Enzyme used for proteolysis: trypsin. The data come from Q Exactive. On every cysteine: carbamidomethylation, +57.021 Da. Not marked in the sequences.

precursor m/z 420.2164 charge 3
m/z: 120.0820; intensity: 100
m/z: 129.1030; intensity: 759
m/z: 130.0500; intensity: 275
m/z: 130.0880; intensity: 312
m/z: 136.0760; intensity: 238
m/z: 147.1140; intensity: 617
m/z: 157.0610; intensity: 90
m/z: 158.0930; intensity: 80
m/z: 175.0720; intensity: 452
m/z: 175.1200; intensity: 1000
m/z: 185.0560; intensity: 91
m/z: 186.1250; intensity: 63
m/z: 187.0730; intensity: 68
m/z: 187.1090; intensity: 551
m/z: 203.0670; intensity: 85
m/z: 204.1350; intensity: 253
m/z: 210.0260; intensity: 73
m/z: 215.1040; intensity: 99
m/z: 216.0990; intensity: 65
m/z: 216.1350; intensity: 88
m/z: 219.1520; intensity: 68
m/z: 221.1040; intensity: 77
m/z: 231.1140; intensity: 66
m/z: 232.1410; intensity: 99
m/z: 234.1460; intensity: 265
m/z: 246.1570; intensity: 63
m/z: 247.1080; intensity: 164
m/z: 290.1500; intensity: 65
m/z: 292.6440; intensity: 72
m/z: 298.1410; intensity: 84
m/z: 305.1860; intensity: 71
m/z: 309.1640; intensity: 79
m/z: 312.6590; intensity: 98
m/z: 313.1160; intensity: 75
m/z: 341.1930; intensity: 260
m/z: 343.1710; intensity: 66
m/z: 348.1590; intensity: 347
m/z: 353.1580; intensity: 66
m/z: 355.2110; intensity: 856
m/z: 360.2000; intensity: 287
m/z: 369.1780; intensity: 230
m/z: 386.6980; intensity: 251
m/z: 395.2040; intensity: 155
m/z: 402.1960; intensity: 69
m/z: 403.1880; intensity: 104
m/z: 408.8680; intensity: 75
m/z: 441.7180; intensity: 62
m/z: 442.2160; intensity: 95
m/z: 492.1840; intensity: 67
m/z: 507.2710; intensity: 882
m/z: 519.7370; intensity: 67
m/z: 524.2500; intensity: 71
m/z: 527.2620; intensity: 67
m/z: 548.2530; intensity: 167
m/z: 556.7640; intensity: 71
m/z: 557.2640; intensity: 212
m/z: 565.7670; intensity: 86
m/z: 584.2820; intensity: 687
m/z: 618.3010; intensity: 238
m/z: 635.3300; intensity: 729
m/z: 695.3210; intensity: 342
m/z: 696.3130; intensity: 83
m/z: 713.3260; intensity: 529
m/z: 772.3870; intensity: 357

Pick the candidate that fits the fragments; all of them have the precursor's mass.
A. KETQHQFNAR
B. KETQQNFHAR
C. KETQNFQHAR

It's A: KETQHQFNAR. Number of matched b and y ions: 9 for A, 5 for B and 5 for C.

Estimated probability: 99%
Labelled peaks: [(175.12, "y1+"), (246.16, "y2+"), (360.20, "y3+"), (507.27, "y4+"), (635.33, "y5+"), (772.39, "y6+"), (386.70, "y6++"), (565.77, "y9++"), (312.66, "b5++"), (158.09, "y1-NH3+"), (343.17, "y3-NH3+"), (618.30, "y5-NH3+"), (442.22, "y7-NH3++"), (556.76, "y9-H2O++"), (557.26, "y9-NH3++"), (120.08, "immonium F")]